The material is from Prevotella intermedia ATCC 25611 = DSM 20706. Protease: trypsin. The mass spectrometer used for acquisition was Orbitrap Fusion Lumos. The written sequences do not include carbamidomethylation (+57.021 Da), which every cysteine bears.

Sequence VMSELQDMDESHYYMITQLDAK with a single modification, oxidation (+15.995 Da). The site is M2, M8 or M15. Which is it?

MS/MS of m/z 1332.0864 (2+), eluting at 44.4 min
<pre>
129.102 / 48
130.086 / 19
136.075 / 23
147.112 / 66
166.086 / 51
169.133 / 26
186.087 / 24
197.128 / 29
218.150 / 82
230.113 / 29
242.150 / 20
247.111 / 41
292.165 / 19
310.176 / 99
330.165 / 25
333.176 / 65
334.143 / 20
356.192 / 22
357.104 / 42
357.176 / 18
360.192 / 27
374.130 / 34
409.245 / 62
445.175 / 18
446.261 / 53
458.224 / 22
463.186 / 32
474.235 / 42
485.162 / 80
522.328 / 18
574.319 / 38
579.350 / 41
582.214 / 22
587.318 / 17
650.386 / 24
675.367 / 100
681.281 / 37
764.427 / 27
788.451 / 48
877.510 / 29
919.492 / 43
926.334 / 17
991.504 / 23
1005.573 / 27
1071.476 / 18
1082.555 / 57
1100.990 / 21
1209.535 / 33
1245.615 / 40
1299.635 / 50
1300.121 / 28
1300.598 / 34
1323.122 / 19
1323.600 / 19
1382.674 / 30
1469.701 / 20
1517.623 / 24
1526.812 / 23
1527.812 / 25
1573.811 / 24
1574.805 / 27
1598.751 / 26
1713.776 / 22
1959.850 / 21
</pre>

The answer is M2, corresponding to VM(+15.99)SELQDMDESHYYMITQLDAK. M2 fits b2 at 247.111, b4 at 463.186 and y18++ at 1100.990; the alternative, M8, fails to. Evidence: b2 at 247.111, y8 at 919.492 and y9 at 1082.555. Fits M2. Does not fit M15.

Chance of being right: 99%
Peaks accounted for:
m/z 675.367: y6
m/z 218.150: y2
m/z 147.112: y1
m/z 333.176: y3
m/z 1082.555: y9
m/z 446.261: y4
m/z 129.102: y1-H2O
m/z 788.451: y7
m/z 919.492: y8
m/z 474.235: int(MITQ)
m/z 247.111: b2
m/z 1245.615: y10
m/z 574.319: y5
m/z 463.186: b4
m/z 1382.674: y11
m/z 230.113: int(TQ)
m/z 1598.751: y13
m/z 330.165: int(SEL)
m/z 1517.623: b13-CH4SO
m/z 136.075: Y immonium
m/z 1713.776: y14
m/z 458.224: int(SELQ)
m/z 1100.990: y18++
m/z 1959.850: y16
m/z 242.150: int(LQ)
m/z 334.143: b3
m/z 1469.701: y12
m/z 130.086: y1-NH3
m/z 357.176: int(LQD)
m/z 445.175: b4-H2O